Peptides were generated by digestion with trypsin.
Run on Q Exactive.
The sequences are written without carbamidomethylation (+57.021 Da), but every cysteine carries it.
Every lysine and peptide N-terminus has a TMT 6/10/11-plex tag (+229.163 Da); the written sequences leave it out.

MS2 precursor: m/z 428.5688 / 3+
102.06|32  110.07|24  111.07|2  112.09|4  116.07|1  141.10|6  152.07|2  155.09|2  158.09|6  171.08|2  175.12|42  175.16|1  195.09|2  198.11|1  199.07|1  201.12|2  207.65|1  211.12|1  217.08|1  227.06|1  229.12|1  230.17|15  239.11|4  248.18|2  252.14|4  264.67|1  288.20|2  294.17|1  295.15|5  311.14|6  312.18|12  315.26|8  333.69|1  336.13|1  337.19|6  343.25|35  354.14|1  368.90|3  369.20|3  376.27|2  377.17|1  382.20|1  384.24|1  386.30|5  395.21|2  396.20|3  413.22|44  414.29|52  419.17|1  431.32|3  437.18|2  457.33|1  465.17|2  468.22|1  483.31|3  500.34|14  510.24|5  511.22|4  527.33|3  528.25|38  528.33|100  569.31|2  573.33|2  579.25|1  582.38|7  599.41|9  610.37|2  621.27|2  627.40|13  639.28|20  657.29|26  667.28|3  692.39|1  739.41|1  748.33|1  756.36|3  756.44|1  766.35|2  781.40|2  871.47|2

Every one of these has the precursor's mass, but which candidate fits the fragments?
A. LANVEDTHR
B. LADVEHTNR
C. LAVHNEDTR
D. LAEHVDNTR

Answer: A
b and y ions that find a matching peak: 12 for A, 3 for B, 3 for C and 3 for D.

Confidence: 99%
Fragment assignments: imm(E) 102.06; imm(H) 110.07; imm(H) 13C 111.07; imm(R-NH3) 112.09; y1-NH3 158.09; y1 175.12; y3-H2O++ 198.11; DT-H2O internal 199.07; VE-CO internal 201.12; TH-CO internal 211.12; DT internal 217.08; VE internal 229.12; tag ion 230.17; TH internal 239.11; y2-H2O 294.17; y2-NH3 295.15; y2 312.18; a1 315.26; DTH-H2O internal 336.13; b1 343.25; DTH internal 354.14; a2 386.30; y3-H2O 395.21; y3-NH3 396.20; y3 413.22; b2 414.29; a3 500.34; y4-H2O 510.24; y4-NH3 511.22; y4 528.25; b3 528.33; a4 599.41; b4-NH3 610.37; b4 627.40; y5-H2O 639.28; y5 657.29; b5-NH3 739.41; y6 756.36; b5 756.44; b6 871.47